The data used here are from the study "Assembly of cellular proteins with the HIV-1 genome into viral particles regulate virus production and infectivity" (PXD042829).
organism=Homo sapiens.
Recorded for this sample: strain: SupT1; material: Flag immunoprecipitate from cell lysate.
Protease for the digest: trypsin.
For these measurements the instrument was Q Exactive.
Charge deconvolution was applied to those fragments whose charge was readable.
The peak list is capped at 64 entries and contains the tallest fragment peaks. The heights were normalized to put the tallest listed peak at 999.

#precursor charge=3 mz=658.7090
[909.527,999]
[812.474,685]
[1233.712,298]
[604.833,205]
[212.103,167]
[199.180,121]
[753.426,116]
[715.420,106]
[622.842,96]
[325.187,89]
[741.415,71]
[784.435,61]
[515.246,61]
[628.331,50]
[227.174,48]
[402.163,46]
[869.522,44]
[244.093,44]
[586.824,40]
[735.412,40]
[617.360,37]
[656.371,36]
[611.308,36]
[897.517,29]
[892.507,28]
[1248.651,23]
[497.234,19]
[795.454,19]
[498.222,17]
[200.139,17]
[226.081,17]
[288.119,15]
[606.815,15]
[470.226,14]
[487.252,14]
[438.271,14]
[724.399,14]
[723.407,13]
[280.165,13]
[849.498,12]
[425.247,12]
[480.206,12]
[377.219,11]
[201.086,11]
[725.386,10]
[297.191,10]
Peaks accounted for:
y(8)+ 715.420
y(9)+ 812.474
y(10)+ 909.527
y(13)+ 1233.712
y(13)++ 617.360
y(16)++ 795.454
b(2)+ 227.174
b(6)+ 628.331
b(7)+ 741.415
y(10)-NH3+ 892.507
b(6)-NH3+ 611.308
b(7)-H2O+ 723.407
b(7)-NH3+ 724.399
a(2)+ 199.180
internal AE 201.086
internal PN 212.103
internal EN-H2O 226.081
internal EN 244.093
internal SAE 288.119
internal NIP 325.187
internal SAEN 402.163
internal IPNL 438.271
Call: ILSAENIPNLPPGGGLAGKR
Certainty: probable, 90%
Modified residues: none; Calculated mass: 1973.1058 Da; Mass error: -0.3 ppm; Explained intensity: 76%; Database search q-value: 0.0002; From protein: Protein phosphatase 1B (PPM1B, O75688); Residues: 341-360; Observed mass: 1973.105 Da; Order not fixed by the main ion series: S3-A4, E5-N6, P8-L10, G13-R20